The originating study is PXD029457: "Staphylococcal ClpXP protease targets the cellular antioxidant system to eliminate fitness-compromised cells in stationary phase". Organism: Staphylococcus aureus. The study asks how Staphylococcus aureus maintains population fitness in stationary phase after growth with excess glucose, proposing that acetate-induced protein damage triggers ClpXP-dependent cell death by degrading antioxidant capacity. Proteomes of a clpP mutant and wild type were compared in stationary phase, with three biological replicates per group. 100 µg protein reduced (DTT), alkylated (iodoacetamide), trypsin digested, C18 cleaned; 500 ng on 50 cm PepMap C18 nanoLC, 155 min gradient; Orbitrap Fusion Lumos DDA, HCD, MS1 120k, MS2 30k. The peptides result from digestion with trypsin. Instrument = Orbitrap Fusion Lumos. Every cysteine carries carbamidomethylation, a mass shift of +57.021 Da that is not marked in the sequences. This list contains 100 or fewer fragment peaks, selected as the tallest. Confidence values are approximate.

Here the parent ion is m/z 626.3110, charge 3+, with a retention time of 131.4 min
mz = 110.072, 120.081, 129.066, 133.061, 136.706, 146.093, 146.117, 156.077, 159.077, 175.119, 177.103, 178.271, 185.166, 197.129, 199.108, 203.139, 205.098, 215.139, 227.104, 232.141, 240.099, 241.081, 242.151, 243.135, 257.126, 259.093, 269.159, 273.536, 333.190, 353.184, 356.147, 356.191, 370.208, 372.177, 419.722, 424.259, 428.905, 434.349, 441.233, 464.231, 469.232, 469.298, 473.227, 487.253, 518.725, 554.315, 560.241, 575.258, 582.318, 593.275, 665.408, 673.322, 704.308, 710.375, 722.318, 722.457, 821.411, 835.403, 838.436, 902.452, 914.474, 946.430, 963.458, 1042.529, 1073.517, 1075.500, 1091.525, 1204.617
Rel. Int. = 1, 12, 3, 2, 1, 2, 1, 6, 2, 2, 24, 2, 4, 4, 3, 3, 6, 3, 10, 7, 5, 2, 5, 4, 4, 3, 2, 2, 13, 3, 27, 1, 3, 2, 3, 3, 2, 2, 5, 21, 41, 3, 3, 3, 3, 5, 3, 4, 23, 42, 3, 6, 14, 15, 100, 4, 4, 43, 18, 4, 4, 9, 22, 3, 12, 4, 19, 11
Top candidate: GFPEELIQQIEEMTGR 0.99
Chemical formula: C81H129N21O28S
Monoisotopic mass: 1875.9037 Da
Mass error: +4.0 ppm
Explained intensity: 83%
Backbone bonds with an ion: 12 of 15
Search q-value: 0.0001
Source protein: Phosphopentomutase (deoB, P63925)
Protein positions: 107-122
Observed mass: 1875.911 Da
Residues the ladder does not order: G1-F2, P3-E5
Interpreted peaks: 175.119: y1; 232.141: y2; 333.190: y3; 464.231: y4; 593.275: y5; 722.318: y6; 835.403: y7; 963.458: y8; 1091.525: y9; 1204.617: y10; 205.098: b2; 560.241: b5; 673.322: b6; 914.474: b8; 1042.529: b9; 575.258: y5-H2O; 704.308: y6-H2O; 946.430: y8-NH3; 473.227: y8-H2O²⁺; 1073.517: y9-H2O; 177.103: a2; 159.077: internal TG; 199.108: internal PE-CO; 215.139: internal EL-CO; 227.104: internal PE; 241.081: internal EE-H2O; 242.151: internal IQ; 243.135: internal EL; 257.126: internal QQ; 259.093: internal EE; 356.147: internal PEE; 370.208: internal IQQ; 372.177: internal EEL; 469.232: internal PEEL; 582.318: internal PEELI; 710.375: internal PEELIQ; 120.081: imm(F)